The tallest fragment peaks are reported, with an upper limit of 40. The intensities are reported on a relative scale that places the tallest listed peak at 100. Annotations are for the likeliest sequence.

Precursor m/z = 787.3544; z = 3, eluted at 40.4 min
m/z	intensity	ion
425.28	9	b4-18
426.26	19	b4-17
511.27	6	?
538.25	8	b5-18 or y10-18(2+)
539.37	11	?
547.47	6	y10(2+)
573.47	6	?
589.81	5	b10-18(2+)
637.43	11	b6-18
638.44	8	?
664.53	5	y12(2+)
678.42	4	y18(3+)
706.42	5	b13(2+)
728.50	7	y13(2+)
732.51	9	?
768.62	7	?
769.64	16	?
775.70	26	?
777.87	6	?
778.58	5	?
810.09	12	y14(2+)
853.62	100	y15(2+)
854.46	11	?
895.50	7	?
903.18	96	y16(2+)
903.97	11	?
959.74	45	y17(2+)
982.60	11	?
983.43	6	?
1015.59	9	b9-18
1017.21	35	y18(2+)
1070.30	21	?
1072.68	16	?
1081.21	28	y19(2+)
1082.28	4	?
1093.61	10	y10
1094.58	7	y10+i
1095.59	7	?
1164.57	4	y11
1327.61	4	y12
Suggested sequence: QAQDLVSYQYAGSDEDEKEGK (firm, 99%)
Elemental formula: C99H150N26O41
Calculated monoisotopic mass: 2359.0452 Da
Precursor error: -1.6 ppm
Matched intensity: 69%
Bonds covered: 11 of 20
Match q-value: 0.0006
Organism: Butyrivibrio fibrisolvens
Measured neutral mass: 2359.041 Da

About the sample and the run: Conditions of this sample: medium: YCFA medium. The digest was prepared with trypsin. Peptides were fragmented with CID. Fragment masses are of low resolution, good to about 0.5 m/z.